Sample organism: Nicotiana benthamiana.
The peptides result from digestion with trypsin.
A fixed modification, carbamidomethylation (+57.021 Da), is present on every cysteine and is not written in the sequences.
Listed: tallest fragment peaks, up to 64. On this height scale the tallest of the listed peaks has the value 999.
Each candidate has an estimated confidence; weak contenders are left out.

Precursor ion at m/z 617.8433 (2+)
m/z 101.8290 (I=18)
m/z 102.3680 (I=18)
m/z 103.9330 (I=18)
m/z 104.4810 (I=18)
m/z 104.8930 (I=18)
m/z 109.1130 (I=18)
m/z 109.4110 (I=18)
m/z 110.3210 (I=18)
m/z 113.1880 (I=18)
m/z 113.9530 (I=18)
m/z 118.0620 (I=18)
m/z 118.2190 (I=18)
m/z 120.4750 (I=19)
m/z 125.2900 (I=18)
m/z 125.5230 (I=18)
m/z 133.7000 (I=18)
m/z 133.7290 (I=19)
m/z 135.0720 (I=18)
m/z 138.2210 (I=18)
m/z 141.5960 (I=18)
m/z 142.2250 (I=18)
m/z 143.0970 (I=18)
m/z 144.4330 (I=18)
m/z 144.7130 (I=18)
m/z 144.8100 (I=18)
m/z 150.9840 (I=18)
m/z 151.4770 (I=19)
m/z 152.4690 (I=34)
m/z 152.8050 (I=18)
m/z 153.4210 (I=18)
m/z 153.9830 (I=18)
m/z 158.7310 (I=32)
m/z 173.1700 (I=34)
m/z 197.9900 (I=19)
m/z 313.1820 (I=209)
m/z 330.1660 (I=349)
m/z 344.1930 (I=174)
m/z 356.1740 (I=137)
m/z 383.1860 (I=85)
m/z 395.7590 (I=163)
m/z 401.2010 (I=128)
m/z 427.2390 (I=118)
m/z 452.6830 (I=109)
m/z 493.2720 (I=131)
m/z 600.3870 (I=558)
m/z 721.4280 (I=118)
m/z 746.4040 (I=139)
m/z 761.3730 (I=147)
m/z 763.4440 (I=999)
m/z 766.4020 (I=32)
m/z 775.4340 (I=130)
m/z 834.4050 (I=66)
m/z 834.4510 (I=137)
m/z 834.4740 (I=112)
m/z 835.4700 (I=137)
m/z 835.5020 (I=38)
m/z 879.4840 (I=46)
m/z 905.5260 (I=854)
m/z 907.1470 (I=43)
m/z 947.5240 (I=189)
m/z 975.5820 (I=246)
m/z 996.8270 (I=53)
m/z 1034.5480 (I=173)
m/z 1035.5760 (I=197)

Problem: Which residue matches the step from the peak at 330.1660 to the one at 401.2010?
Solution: That is a gap of 71.0350, so it matches alanine (A) (residue mass 71.0371).

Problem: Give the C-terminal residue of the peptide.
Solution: That is arginine (R).

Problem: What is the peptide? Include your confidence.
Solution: {"SIEAAYIQAIR": 0.98}

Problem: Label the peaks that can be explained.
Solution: b3 at 330.1660 | b4-H2O at 383.1860 | b4 at 401.2010 | y5 at 600.3870 | y6 at 763.4440 | y7 at 834.4740 | y8 at 905.5260 | y9 at 1034.5480

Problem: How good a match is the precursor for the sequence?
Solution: Against the calculated m/z of 617.8431, the error is +0.3 ppm.

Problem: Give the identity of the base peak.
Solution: At m/z 763.4440: y6, corresponding to the last 6 residues (YIQAIR), charge 1+.